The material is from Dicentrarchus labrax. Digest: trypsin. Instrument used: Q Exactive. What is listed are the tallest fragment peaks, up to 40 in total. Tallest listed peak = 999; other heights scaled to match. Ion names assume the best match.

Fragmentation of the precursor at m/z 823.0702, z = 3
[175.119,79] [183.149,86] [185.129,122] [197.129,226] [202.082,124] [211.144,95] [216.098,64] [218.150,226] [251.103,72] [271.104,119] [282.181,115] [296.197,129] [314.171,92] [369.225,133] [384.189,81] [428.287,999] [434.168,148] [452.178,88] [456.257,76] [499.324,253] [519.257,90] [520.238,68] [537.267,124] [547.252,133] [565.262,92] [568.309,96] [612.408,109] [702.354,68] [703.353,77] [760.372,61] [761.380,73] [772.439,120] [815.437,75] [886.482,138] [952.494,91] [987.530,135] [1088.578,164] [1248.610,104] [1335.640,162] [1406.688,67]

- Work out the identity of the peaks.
  y2 = 218.150, y4 = 428.287, y5 = 499.324, y6 = 612.408, y7 = 772.439, y8 = 886.482, y9 = 987.530, y10 = 1088.578, y11 = 1248.610, y12 = 1335.640, y13 = 1406.688, b2 = 251.103, b4 = 452.178, b5 = 565.262, b7 = 761.380, b4-H2O = 434.168, b5-H2O = 547.252, a5 = 537.267, int. LP-CO = 183.149, int. LA = 185.129, int. PV = 197.129, int. SN = 202.082, int. LP = 211.144, int. TN = 216.098, int. LAP = 282.181, int. PVV = 296.197, int. PVVSNA = 568.309

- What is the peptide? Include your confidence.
  YSNSLPVVSNASC[Carbamidomethyl]TTNC[Carbamidomethyl]LAPLAK
Posterior probability: 99%
Not ruled out: none in contention

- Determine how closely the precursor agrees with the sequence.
  The calculated value is m/z 823.0700, and the resulting error is +0.2 ppm.

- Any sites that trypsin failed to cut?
  None were missed.

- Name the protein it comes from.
  Glyceraldehyde-3-phosphate dehydrogenase (A0A8C4DCF7), residues 169 to 191 (not unique: other genes encoding it, 9).

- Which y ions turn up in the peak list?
  y2, y4, y5, y6, y7, y8, y9, y10, y11, y12 and y13.